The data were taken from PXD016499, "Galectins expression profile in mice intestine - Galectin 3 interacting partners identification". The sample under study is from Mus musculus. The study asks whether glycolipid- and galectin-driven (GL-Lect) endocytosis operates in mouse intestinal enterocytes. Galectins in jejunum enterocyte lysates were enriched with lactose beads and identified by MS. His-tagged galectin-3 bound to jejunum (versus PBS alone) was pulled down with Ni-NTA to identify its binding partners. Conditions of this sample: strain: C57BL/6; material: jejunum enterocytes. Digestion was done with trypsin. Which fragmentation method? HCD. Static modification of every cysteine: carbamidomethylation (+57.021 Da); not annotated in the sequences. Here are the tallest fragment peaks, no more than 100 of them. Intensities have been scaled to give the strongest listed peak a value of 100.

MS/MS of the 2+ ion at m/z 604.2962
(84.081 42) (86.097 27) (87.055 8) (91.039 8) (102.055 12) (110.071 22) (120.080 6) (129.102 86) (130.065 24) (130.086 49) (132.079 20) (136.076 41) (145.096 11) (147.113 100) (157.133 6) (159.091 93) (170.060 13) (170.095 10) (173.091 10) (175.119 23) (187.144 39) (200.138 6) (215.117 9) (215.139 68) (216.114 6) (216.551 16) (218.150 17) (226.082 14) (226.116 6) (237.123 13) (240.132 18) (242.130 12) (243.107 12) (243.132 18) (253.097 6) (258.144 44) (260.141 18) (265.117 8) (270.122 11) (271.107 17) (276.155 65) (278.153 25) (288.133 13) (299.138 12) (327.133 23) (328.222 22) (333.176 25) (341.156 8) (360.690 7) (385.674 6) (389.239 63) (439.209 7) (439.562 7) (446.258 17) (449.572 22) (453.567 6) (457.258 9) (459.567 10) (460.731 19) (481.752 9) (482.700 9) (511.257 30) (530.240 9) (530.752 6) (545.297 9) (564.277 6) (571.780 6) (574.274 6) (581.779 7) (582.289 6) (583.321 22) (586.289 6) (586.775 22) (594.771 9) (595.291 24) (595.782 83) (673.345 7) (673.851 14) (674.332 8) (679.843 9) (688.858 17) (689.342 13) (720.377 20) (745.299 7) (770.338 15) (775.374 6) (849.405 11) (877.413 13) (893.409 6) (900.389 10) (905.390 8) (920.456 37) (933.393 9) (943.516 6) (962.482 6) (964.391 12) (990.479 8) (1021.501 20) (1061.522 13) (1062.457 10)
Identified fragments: [(147.11, "y1"), (276.16, "y2"), (333.18, "y3"), (446.26, "y4"), (583.32, "y5"), (720.38, "y6"), (360.69, "y6²⁺"), (920.46, "y8"), (460.73, "y8²⁺"), (1021.50, "y9"), (511.26, "y9²⁺"), (288.13, "b2"), (129.10, "y1-H2O"), (130.09, "y1-NH3"), (258.14, "y2-H2O"), (270.12, "b2-H2O"), (341.16, "b3-H2O"), (260.14, "a2"), (595.29, "prec-H2O²⁺"), (595.78, "prec-NH3²⁺"), (145.10, "int. TA-CO"), (173.09, "int. TA"), (84.08, "K-NH3 immonium"), (86.10, "L/I immonium"), (102.06, "E immonium"), (110.07, "H immonium"), (159.09, "W immonium")]
Best candidate: WTAEHHLGEK [firm]
Modifications: none
Elemental formula: C54H78N16O16
Explained intensity: 48%
Bonds covered: 8 of 9
Source protein: Coronin-2A (Coro2a, Q8C0P5)
Protein's organism: Mus musculus
Precursor neutral mass: 1206.578 Da